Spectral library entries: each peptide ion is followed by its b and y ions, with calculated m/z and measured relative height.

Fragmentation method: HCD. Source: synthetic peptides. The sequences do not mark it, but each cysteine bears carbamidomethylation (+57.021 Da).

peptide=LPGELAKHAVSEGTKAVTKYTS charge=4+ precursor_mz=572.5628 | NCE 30
106.050=9.1 <y1>
207.098=15.9 <y2>
211.144=11.4 <b2>
300.155=2.3 <y5²⁺>
370.161=2.3 <y3>
397.208=9.1 <b4>
449.256=2.3 <y8²⁺>
459.264=4.5 <b9²⁺>
498.256=4.5 <y4>
508.798=4.5 <b10²⁺>
526.942=25.0 <y15³⁺>
528.290=11.4 <y10²⁺>
581.329=2.3 <b6>
593.320=4.5 <y17³⁺>
597.332=4.5 <b18³⁺>
599.304=11.4 <y5>
631.014=6.8 <y18³⁺>
636.328=9.1 <y12²⁺>
674.029=6.8 <y19³⁺>
685.862=9.1 <y13²⁺>
693.036=63.6 <y20³⁺>
694.385=6.8 <b20³⁺>
695.870=2.3 <b14²⁺>
698.372=9.1 <y6>
709.424=4.5 <b7>
721.380=13.6 <y14²⁺>
725.387=100.0 <y21³⁺>
769.409=11.4 <y7>
789.910=11.4 <y15²⁺>
853.957=2.3 <y16²⁺>

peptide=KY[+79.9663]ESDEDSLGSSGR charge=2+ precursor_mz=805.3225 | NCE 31
319.172=14.0 <y3>
372.132=47.0 <b2>
463.226=70.0 <y5>
501.174=36.0 <b3>
576.310=19.0 <y6>
663.342=100.0 <y7>
703.233=46.0 <b5>
778.369=45.0 <y8>
907.412=82.0 <y9>
947.303=48.0 <b7>
1022.439=18.0 <y10>
1109.471=78.0 <y11>
1238.513=77.0 <y12>
1481.543=52.0 <y13>

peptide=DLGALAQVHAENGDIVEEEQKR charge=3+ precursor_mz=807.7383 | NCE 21
286.140=16.7 <b3>
357.177=33.3 <b4>
470.261=16.7 <b5>
541.298=16.7 <b6>
689.358=33.3 <y5>
758.866=16.7 <y13²⁺>
768.425=16.7 <b8>
802.407=83.3 <b16²⁺>
827.395=66.7 <y14²⁺>
876.929=33.3 <y15²⁺>
940.958=50.0 <y16²⁺>
976.477=100.0 <y17²⁺>
1033.019=66.7 <y18²⁺>
1097.048=50.0 <y20²⁺>

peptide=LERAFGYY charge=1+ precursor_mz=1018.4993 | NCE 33
243.134=36.0 <b2>
345.145=24.0 <y2>
399.235=76.0 <b3>
470.272=22.0 <b4>
674.362=16.0 <b6>
776.373=100.0 <y6>
837.425=73.0 <b7>

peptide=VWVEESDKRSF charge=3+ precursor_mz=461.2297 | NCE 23
166.086=5.0 <y1>
286.155=15.0 <b2>
434.712=2.0 <y7²⁺>
499.233=9.0 <y8²⁺>
537.314=2.0 <y4>
548.767=100.0 <y9²⁺>
641.807=58.0 <y10²⁺>
739.373=1.0 <y6>
868.416=2.0 <y7>
997.458=2.0 <y8>

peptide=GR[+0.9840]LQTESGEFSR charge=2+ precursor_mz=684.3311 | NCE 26
175.119=5.0 <y1>
215.114=62.0 <b2>
262.151=11.0 <y2>
328.198=45.0 <b3>
409.219=16.0 <y3>
456.257=8.0 <b4>
520.736=14.0 <y9²⁺>
538.262=6.0 <y4>
557.304=3.0 <b5>
577.278=29.0 <y10²⁺>
595.283=27.0 <y5>
655.820=2.0 <y11²⁺>
682.315=61.0 <y6>
686.347=3.0 <b6>
773.379=1.0 <b7>
811.358=47.0 <y7>
912.406=100.0 <y8>
959.443=1.0 <b9>
1040.464=65.0 <y9>
1153.548=61.0 <y10>

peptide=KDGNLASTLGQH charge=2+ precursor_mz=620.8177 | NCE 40
156.077=100.0 <y1>
244.129=6.0 <b2>
284.135=3.0 <y2>
301.151=5.0 <b3>
341.157=18.0 <y3>
415.194=2.0 <b4>
454.241=5.0 <y4>
528.278=3.0 <b5>
555.289=3.0 <y5>
599.315=2.0 <b6>
642.321=4.0 <y6>
713.358=3.0 <y7>
787.394=2.0 <b8>

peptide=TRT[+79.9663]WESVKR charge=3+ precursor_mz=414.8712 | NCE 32
175.119=36.0 <y1>
201.645=6.0 <y3²⁺>
245.161=39.0 <y4²⁺>
258.156=21.0 <b2>
303.214=51.0 <y2>
309.682=2.0 <y5²⁺>
402.282=37.0 <y3>
402.722=2.0 <y6²⁺>
439.170=7.0 <b3>
489.314=100.0 <y4>
618.357=20.0 <y5>
754.292=5.0 <b5>
804.436=2.0 <y6>

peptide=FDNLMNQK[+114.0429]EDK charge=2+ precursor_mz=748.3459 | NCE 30
147.113=10.0 <y1>
262.140=14.0 <y2>
263.103=28.0 <b2>
377.146=65.0 <b3>
391.182=10.0 <y3>
490.230=17.0 <b4>
560.277=6.0 <y8²⁺>
617.298=10.0 <y9²⁺>
621.270=5.0 <b5>
633.320=19.0 <y4>
674.812=4.0 <y10²⁺>
761.379=12.0 <y5>
875.422=74.0 <y6>
1006.462=100.0 <y7>
1119.546=21.0 <y8>
1233.589=12.0 <y9>
1348.616=6.0 <y10>

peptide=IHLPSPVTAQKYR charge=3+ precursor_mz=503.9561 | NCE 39
175.119=16.0 <y1>
251.150=100.0 <b2>
323.190=4.0 <b6²⁺>
333.190=4.0 <y5²⁺>
338.182=10.0 <y2>
364.234=46.0 <b3>
383.714=7.0 <y6²⁺>
433.248=3.0 <y7²⁺>
466.277=13.0 <y3>
481.775=37.0 <y8²⁺>
525.291=11.0 <y9²⁺>
548.319=19.0 <b5>
573.817=7.0 <y10²⁺>
594.336=17.0 <y4>
630.359=2.0 <y11²⁺>
665.373=24.0 <y5>
744.440=1.0 <b7>
766.421=54.0 <y6>
865.489=12.0 <y7>
962.542=22.0 <y8>
1049.574=11.0 <y9>
1146.627=4.0 <y10>